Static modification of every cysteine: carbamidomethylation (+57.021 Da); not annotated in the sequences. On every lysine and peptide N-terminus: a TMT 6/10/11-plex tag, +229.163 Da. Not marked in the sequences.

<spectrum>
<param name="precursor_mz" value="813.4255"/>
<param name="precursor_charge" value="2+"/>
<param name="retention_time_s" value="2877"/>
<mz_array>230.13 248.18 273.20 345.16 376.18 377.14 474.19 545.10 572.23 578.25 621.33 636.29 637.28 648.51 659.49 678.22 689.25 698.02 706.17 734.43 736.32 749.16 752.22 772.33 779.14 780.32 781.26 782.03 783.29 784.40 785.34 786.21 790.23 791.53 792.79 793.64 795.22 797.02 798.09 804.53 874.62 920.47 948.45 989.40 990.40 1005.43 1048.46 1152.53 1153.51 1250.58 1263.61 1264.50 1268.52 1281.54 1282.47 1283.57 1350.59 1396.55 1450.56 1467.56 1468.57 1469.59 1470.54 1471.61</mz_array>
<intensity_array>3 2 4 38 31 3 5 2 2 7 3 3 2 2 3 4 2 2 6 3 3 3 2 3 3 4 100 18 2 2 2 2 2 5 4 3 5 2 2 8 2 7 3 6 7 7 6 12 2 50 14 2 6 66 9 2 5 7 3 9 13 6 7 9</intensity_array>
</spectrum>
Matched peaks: 1281.54: y9; 1250.58: b9; 345.16: b1; 376.18: y1; 1263.61: y9-H2O; 1152.53: y8; 1282.47: y9 isotope; 804.53: prec-H2O 2+; 920.47: b6; 578.25: y3; 1005.43: y7; 1048.46: b7; 678.22: b4; 621.33: b3; 948.45: y6; 377.14: y1 isotope; 1153.51: y8 isotope; 790.23: b5-NH3; 689.25: y4-NH3
Matches:
1. N[Deamidated]EFGEIQSDK, 98%
Modified residues: deamidation on N1 | Chemical formula: C65[13C]8H114N14[15N]2O25 | Monoisotopic mass: 1624.8350 Da | Precursor error: +0.9 ppm | Matched intensity: 49% | Bonds covered: 7 of 9 | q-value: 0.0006 | Taxon: Sus scrofa | Stretches of unproven order: E5-I6, S8-D9

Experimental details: Organism: Sus scrofa domesticus. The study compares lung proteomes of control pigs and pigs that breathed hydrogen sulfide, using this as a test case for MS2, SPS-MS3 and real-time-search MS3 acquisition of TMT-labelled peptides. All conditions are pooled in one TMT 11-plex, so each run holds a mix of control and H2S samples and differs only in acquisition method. The sample: material: lung tissue; tmt mix: control and hydrogen sulfide inhalation lung samples; fraction: fraction 4. The peptides result from digestion with trypsin. Spectra were recorded on Orbitrap Fusion Lumos using CID fragmentation. Fragment m/z values are accurate only to about 0.5.